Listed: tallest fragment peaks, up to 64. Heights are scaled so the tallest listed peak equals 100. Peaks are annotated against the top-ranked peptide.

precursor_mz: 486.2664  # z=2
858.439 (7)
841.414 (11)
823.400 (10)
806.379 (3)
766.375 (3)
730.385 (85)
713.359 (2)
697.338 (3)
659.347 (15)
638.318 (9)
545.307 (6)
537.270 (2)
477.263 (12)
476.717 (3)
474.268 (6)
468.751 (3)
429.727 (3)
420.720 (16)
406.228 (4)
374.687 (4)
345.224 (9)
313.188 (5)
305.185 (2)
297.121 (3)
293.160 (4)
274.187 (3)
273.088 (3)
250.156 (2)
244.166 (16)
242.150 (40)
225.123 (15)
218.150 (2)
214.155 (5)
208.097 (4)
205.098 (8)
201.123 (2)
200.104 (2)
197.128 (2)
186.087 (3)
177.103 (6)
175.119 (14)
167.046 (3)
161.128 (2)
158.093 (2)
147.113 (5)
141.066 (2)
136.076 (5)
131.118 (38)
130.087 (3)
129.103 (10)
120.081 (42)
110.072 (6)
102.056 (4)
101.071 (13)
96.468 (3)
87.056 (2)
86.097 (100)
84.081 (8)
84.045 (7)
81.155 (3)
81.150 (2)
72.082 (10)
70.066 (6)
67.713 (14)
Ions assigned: immonium V at 72.08, immonium E-H2O at 84.05, immonium L/I at 86.10, immonium N at 87.06, immonium Q at 101.07, immonium E at 102.06, y1-NH3+ at 158.09, y1+ at 175.12, internal AN at 186.09, internal QA at 200.10, a2+ at 214.16, b2-NH3+ at 225.12, b2+ at 242.15, y2+ at 274.19, b3+ at 313.19, y3+ at 345.22, y8-H2O++ at 420.72, y8++ at 429.73, y4+ at 474.27, precursor-H2O++ at 477.26, y5+ at 545.31, y6+ at 659.35, y7-NH3+ at 713.36, y7+ at 730.39, y8-NH3+ at 841.41, y8+ at 858.44
Candidate: LQANAEAVR
Assignment confidence: 0.99
Competing matches: -
Mods: none | Theoretical neutral mass: 970.5196 Da | Mass error: -1.4 ppm | Intensity explained: 61% | Backbone bonds with an ion: 8 of 8 | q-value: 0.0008 | From protein: Transcription factor BTF3 (WBGene00101443, A0A2A6BYZ1) | Taxon: Pristionchus pacificus
Likely interfering peptide: FGQTMTSAK/2 at m/z 485.74, with y1+ at 147.11, b2+ at 205.10, y2+ at 218.15, y3+ at 305.19, y4+ at 406.23, y5+ at 537.27, y6+ at 638.32, y7+ at 766.38, y8+ at 823.40

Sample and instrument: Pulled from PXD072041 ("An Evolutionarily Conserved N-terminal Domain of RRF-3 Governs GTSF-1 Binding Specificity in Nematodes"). Species in the dataset: Caenorhabditis briggsae and Pristionchus pacificus. Sample details: material: whole animals (gravid adults); genotype: wild type; treatment: IgG control (rabbit IgG); time: adult; extract: immunoprecipitation. Enzyme: trypsin. The mass spectrometer used was Q Exactive Plus, with HCD as the fragmentation method.